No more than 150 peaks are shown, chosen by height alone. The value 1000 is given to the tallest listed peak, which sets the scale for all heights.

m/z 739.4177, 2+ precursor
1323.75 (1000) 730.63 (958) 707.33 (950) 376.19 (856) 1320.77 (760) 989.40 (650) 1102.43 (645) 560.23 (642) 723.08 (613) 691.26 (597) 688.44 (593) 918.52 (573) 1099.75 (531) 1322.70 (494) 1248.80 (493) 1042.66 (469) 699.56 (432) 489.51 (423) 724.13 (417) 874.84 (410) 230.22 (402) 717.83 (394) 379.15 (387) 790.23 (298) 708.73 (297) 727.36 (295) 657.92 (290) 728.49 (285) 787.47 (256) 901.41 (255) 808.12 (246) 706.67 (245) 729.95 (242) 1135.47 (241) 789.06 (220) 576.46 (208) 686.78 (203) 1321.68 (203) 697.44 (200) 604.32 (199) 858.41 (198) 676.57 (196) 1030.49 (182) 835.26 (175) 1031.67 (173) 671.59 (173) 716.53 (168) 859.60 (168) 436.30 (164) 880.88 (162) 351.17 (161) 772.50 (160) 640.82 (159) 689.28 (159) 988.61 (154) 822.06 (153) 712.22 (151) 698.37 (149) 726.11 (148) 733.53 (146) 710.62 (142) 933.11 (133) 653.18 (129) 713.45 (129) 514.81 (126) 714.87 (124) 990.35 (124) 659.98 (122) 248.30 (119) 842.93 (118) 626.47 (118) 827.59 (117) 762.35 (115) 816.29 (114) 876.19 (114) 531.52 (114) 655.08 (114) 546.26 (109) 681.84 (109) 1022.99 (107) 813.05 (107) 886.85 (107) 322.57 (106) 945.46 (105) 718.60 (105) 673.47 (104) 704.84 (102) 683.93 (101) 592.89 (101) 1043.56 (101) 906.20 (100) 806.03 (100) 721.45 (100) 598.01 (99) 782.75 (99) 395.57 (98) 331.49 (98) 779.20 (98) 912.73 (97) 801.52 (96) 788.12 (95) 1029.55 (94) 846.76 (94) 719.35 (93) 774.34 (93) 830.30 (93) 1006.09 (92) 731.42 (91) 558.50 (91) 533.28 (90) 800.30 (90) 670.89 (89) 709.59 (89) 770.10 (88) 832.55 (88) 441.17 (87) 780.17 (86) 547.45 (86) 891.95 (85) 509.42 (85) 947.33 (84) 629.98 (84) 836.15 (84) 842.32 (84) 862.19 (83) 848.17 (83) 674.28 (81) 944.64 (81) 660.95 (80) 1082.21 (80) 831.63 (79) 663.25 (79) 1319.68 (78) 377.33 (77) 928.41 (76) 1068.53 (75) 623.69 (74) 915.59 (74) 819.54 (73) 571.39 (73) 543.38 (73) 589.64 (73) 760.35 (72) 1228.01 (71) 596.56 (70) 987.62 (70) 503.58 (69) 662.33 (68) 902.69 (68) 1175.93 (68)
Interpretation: (tmt)-C(mmts)GPASVQAIK(tmt) (near certain)
PTMs: a TMT 6/10/11-plex tag on the N-terminus, methylthio (MMTS) blocking on C1 and a TMT 6/10/11-plex tag on K10; Formula: C58[13C]8H114N14[15N]2O17S2; Theoretical neutral mass: 1476.8198 Da; Mass error: +0.7 ppm; Share of listed intensity explained: 32%; Bond coverage: 9 of 9
Ion assignments: 351.17 = a1, 376.19 = y1, 377.33 = y1 iso1, 379.15 = b1, 436.30 = b2, 489.51 = y2, 533.28 = b3, 543.38 = y3-NH3, 560.23 = y3, 604.32 = b4, 663.25 = a5, 688.44 = y4, 689.28 = y4 iso1, 691.26 = b5, 730.63 = precursor-H2O²⁺, 787.47 = y5, 790.23 = b6, 901.41 = b7-NH3, 918.52 = b7, 928.41 = y7-NH3, 945.46 = y7, 989.40 = b8, 990.35 = b8 iso1, 1042.66 = y8, 1043.56 = y8 iso1, 1099.75 = y9, 1102.43 = b9

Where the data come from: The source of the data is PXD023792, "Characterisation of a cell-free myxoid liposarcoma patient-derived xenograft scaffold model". Taxon: Homo sapiens. Decellularised scaffolds were homogenised, lysed in SDS/TEAB, reduced, alkylated (MMTS) and trypsin-digested by FASP, then TMT-labelled and analysed by LC-MS/MS on an Orbitrap Fusion. Experimental condition: material: decellularised tumour scaffold; clinical group: myxoid liposarcoma. Protease used: trypsin. Instrument = Orbitrap Fusion; fragmentation = CID. Expect fragment mass errors of up to 0.5 m/z.